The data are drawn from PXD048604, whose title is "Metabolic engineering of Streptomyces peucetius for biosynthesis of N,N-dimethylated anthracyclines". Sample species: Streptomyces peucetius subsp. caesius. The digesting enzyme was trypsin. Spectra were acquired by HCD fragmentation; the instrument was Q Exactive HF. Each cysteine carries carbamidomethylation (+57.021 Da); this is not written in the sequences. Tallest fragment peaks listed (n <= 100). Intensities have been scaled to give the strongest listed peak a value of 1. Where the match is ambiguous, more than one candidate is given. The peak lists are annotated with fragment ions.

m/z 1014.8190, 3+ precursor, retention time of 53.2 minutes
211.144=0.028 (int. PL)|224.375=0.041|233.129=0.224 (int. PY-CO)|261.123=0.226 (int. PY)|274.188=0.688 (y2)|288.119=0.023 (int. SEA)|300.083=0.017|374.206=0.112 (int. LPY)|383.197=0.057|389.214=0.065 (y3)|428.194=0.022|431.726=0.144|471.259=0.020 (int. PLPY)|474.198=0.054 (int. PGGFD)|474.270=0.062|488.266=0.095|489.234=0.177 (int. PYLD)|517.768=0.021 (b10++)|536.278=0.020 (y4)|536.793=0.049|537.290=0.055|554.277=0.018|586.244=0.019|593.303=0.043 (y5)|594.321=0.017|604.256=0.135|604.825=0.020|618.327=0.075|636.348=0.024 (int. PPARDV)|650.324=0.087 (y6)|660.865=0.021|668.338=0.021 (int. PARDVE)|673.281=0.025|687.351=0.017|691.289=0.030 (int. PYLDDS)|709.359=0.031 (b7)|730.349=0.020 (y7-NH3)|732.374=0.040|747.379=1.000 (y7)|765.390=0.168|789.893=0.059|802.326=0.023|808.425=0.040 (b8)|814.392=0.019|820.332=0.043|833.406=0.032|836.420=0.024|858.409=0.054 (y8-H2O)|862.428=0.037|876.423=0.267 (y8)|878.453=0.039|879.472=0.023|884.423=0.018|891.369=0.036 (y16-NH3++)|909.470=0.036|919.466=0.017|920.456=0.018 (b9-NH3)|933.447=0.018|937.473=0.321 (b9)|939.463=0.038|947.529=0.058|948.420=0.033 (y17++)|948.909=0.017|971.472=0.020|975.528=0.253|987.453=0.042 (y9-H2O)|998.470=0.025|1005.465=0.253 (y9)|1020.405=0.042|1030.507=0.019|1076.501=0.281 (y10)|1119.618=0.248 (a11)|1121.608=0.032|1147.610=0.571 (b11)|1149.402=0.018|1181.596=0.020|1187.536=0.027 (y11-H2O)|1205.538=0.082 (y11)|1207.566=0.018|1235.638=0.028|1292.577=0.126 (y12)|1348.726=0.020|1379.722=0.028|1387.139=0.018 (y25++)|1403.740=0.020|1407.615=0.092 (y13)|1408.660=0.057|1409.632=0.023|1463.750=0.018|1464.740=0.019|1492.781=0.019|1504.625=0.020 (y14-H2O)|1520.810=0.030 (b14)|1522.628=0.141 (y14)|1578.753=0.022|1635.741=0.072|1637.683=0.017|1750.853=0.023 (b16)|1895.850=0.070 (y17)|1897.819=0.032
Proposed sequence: TAPPARDVEPLPYLDDSEAEEPGGFDVR (prob. 99%)
Modifications: none | Calculated monoisotopic mass: 3041.4254 Da | Matched intensity: 70% | Measured neutral mass: 3041.435 Da